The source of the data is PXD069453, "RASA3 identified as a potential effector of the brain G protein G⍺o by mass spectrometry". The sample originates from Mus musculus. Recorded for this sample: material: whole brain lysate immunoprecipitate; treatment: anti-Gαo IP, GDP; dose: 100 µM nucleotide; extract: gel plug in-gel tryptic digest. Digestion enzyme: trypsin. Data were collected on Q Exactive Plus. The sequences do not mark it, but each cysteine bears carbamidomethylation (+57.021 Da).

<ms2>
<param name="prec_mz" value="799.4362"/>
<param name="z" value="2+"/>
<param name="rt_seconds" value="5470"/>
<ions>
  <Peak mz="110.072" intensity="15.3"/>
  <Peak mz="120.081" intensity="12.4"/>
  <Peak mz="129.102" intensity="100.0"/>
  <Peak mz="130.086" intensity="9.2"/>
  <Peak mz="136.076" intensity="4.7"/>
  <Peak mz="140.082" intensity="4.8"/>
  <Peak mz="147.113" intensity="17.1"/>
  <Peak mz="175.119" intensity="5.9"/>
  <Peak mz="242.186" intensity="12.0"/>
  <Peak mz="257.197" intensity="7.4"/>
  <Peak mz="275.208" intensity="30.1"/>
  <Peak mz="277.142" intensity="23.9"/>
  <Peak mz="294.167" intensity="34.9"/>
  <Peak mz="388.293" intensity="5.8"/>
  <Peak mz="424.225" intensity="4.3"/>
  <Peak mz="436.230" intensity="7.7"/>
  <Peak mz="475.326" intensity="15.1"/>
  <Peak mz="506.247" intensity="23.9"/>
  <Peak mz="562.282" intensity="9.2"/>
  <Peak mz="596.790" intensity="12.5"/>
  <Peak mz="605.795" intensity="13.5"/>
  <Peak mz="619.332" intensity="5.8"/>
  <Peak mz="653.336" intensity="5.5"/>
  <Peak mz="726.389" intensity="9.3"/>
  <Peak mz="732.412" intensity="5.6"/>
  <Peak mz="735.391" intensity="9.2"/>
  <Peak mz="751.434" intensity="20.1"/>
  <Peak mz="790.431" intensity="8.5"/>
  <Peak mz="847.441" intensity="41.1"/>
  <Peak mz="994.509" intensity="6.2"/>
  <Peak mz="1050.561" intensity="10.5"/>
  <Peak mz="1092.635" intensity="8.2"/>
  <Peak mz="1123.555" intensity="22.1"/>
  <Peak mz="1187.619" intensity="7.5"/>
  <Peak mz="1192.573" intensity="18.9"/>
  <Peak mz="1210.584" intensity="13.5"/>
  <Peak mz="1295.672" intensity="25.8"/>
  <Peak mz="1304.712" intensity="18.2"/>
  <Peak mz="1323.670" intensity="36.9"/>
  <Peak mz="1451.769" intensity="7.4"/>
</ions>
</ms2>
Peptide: HRPDLLDFESLKK [0.99]
PTMs: none
Chemical formula: C72H116N20O21
Precursor error: -2.8 ppm
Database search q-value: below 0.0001
Protein match: Spectrin beta chain (Sptbn2, Q68FG2)
Fragment annotation: 110.072 [immonium H], 120.081 [immonium F], 129.102 [y1-H2O], 130.086 [y1-NH3], 147.113 [y1], 242.186 [int. LK], 257.197 [y2-H2O], 275.208 [y2], 277.142 [b2-NH3], 294.167 [b2], 388.293 [y3], 424.225 [b7(2+)], 475.326 [y4], 506.247 [b4], 562.282 [b9(2+)], 596.790 [b10-H2O(2+)], 605.795 [b10(2+)], 619.332 [b5], 653.336 [b11-H2O(2+)], 726.389 [b12(2+)], 732.412 [b6], 751.434 [y6], 790.431 [prec-H2O(2+)], 847.441 [b7], 994.509 [b8], 1092.635 [y9], 1123.555 [b9], 1192.573 [b10-H2O], 1210.584 [b10], 1295.672 [a11], 1304.712 [y11], 1323.670 [b11], 1451.769 [b12]